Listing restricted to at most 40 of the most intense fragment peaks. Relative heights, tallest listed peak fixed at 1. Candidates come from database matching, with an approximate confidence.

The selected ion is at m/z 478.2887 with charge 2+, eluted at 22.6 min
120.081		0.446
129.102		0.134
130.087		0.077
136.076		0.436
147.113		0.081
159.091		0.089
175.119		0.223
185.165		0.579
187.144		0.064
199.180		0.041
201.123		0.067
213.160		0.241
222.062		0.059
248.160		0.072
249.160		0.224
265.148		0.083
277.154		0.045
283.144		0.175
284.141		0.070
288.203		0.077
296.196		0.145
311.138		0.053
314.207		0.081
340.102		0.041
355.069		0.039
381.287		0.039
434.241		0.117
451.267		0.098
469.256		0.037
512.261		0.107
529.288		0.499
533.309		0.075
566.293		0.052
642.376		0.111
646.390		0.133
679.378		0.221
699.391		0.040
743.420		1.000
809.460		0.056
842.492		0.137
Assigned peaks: y1 = 175.119 | y4 = 529.288 | y4++ = 265.148 | y5 = 642.376 | y6 = 743.420 | y7 = 842.492 | b2 = 213.160 | b3 = 314.207 | y4-NH3 = 512.261 | b3-H2O = 296.196 | a2 = 185.165 | internal VT = 201.123 | internal PW = 284.141 | immonium W = 159.091
Hits:
  IVTLPWAR (prob. 0.99)
Modifications: none
Formula: C46H74N12O10
Error: -2.3 ppm
Bonds covered: 5 of 7
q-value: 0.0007
Measured neutral mass: 954.563 Da
Order not fixed by the main ion series: P5-A7

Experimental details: Peptides were produced with trypsin as the protease. Setup: Q Exactive HF, HCD.